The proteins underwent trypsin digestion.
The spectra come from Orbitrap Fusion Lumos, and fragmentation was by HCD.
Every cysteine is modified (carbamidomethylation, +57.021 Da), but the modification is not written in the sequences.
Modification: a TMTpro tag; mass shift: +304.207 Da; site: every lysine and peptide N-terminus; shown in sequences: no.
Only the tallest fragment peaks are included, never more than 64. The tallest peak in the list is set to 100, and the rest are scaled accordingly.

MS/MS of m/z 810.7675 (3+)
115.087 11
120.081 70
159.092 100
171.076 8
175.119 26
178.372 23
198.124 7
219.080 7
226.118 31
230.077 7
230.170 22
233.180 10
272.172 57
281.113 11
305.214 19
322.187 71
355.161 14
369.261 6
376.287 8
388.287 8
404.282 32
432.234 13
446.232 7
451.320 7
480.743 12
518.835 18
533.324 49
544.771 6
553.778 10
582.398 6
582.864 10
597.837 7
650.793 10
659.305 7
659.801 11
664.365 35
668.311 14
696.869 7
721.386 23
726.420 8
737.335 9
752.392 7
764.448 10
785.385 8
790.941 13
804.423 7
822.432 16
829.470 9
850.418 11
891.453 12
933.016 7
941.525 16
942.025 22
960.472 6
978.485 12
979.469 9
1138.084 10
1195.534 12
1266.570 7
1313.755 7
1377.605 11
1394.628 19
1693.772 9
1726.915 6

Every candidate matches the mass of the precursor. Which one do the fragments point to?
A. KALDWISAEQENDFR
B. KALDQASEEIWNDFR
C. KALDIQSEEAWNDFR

Answer B: KALDQASEEIWNDFR. Series b and y, matched ions: 6 for A, 14 for B and 7 for C.

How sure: 0.99
Peaks accounted for: Imm-F (120.081), Imm-W (159.092), y(1) (175.119), whole tag (305.214), y(2) (322.187), b(1)++ (369.261), b(4)++ (518.835), b(5)++ (582.864), b(8)++ (726.420), y(5) (737.335), b(9)++ (790.941), y(6) (850.418), y(7) (979.469), y(9) (1195.534), y(10) (1266.570), y(11)-NH3 (1377.605), y(11) (1394.628), y(14) (1693.772)